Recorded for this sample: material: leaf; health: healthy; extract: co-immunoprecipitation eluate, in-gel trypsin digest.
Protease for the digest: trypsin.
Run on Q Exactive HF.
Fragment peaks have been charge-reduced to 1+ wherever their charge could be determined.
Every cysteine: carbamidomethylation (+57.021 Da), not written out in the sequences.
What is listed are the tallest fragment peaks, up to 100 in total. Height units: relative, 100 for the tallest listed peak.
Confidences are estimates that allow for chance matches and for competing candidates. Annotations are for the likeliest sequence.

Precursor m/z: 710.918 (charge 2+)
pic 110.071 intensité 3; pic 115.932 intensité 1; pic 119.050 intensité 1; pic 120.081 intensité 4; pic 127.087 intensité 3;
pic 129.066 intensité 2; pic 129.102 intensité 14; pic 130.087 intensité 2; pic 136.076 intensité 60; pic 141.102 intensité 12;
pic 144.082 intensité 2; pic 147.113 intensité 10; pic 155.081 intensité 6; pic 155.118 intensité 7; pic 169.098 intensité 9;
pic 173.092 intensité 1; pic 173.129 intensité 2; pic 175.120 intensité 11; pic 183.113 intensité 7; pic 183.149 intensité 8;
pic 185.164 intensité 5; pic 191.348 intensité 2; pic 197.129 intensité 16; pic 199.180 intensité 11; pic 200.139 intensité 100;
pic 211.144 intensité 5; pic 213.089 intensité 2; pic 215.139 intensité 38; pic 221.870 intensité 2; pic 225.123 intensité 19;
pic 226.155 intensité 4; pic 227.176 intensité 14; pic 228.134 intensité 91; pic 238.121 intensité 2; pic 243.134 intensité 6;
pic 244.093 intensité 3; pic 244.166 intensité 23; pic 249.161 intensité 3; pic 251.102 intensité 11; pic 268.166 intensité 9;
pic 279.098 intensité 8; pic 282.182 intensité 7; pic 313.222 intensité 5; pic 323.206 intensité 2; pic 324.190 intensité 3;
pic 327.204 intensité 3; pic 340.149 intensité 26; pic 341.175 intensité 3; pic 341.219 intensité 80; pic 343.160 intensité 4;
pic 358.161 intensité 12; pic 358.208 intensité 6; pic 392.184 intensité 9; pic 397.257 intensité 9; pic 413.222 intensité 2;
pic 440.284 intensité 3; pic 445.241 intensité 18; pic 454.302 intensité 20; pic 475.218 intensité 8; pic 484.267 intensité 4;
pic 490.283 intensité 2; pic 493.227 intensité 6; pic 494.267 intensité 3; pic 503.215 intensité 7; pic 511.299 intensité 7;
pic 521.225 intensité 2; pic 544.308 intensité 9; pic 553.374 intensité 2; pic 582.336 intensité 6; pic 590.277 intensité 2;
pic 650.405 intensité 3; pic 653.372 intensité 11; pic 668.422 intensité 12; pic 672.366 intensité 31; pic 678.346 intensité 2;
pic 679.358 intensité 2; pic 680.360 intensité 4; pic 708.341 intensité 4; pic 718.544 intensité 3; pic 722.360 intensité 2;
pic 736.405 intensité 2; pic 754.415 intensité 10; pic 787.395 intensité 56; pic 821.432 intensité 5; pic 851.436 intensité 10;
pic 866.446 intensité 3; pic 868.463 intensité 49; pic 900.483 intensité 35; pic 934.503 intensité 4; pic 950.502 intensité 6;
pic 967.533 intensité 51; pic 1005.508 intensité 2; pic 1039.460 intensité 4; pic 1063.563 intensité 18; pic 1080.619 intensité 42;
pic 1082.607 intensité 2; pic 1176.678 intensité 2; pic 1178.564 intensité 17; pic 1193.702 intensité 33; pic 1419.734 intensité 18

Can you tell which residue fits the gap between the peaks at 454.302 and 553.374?
The step is 99.072; valine (V) has residue mass 99.068 and matches it.

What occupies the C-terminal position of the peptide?
K, lysine.

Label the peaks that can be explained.
- 147.113: y1 +K
- 397.257: y3 +HL
- 511.299: y4 +N
- 582.336: y5 +A
- 653.372: y6 +A
- 754.415: y7 +T
- 868.463: y8 +N
- 967.533: y9 +V
- 484.267: y9 2+
- 1080.619: y10 +L
- 1193.702: y11 +L
- 228.134: b2 +NI
- 341.219: b3 +L
- 454.302: b4 +L
- 553.374: b5 +V
- 129.102: y1-H2O
- 130.087: y1-NH3
- 494.267: y4-NH3
- 736.405: y7-H2O
- 851.436: y8-NH3
- 950.502: y9-NH3
- 1176.678: y11-NH3
- 323.206: b3-H2O
- 324.190: b3-NH3
- 200.139: a2
- 313.222: a3
- 155.081: internal TA-H2O
- 173.092: internal TA
- 199.180: internal IL-CO
- 227.176: internal IL
- 327.204: internal LVN
- 440.284: internal LLVN
- 110.071: imm H

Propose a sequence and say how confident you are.
NILLVNTAANHLK
Reliability: secure, 99%
Competing matches: none

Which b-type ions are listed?
b2, b3, b4 and b5.

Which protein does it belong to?
non-specific serine/threonine protein kinase (LOC100830800, I1GS06), residues 293 to 305.